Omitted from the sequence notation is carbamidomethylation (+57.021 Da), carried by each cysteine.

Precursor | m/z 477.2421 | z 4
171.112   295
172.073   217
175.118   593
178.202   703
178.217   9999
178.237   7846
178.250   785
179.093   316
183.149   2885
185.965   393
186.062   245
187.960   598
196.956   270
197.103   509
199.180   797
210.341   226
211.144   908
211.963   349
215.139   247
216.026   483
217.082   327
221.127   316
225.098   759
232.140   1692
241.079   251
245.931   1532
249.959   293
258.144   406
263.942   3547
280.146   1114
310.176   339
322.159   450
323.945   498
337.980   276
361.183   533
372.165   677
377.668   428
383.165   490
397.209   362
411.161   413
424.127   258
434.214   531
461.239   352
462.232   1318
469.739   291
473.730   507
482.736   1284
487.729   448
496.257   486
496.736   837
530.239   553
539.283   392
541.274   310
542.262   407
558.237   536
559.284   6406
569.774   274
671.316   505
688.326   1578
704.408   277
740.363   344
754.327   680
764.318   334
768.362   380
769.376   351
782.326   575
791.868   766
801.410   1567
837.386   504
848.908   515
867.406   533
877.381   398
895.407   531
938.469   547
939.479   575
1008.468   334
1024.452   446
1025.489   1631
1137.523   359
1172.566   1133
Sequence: IPLGESHFSHLEPTEGR
How sure: high
Close rivals: none
Theoretical neutral mass: 1904.9381 Da
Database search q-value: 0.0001
Residues whose order the peaks leave open: I1-P2, G4-H7, F8-S9
Fragment annotation: 175.118 [y(1)+], 183.149 [a(2)+], 211.144 [b(2)+], 232.140 [y(2)+], 280.146 [y(5)++], 361.183 [y(3)+], 372.165 [int. SHF], 397.209 [int. PLGE], 411.161 [int. GESH], 462.232 [y(4)+], 469.739 [y(8)++], 541.274 [y(5)-H2O+], 542.262 [y(5)-NH3+], 559.284 [y(5)+], 688.326 [y(6)+], 791.868 [y(14)++], 801.410 [y(7)+], 938.469 [y(8)+], 939.479 [y(8)+ M+1], 1008.468 [y(9)-NH3+], 1172.566 [y(10)+]

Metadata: Sample source (organism): Arabidopsis thaliana. Conditions of this sample: strain: Col-0; method: IP-MS, 140 min gradient, Orbitrap. Digestion protease: trypsin. Tandem mass spectra were obtained by HCD.